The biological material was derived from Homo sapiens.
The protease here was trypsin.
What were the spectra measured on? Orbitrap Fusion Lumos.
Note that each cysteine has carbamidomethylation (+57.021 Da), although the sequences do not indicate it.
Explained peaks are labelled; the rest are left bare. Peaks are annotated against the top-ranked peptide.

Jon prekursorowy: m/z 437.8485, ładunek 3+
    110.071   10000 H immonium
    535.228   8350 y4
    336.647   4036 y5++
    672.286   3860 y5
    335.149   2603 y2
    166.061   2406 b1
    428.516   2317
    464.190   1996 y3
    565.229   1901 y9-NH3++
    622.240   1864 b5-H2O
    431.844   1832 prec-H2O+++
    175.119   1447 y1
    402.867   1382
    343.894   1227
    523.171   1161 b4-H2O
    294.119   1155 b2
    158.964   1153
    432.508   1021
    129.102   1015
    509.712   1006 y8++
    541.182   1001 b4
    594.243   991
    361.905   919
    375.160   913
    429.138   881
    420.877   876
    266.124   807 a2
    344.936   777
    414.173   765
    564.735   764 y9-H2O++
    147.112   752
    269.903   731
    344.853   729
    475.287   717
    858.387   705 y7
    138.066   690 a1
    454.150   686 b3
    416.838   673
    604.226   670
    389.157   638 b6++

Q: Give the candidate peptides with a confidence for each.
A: [Formyl]-HQCSVHAECR [0.90]